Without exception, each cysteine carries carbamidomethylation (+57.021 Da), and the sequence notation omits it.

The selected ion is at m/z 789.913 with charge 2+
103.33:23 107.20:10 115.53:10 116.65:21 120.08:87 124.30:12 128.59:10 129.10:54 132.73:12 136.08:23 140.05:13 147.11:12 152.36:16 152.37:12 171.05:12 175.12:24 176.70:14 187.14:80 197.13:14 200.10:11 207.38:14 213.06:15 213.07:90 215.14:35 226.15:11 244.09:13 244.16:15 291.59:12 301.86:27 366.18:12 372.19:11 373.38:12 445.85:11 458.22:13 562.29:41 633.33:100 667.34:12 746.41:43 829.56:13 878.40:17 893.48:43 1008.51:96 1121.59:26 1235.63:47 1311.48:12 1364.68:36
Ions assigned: 633.33 is y7, 1008.51 is y10, 120.08 is immonium F, 187.14 is a2, 1235.63 is y12, 746.41 is y8, 893.48 is y9, 562.29 is y6, 1364.68 is y13, 215.14 is b2, 1121.59 is y11, 175.12 is y1, 197.13 is b2-H2O, 244.09 is int EN, 458.22 is b4
Candidates:
- TLENLDFIAGGTATR (confidence 99%)
Modified residues: none
Share of listed intensity explained: 56%
Neutral mass: 1577.811 Da
Stretches of unproven order: T1-L2, G10-T14

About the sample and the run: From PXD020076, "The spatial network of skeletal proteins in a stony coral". Species: Stylophora pistillata. Proteins were proteolysed with trypsin. Measured on Q Exactive HF.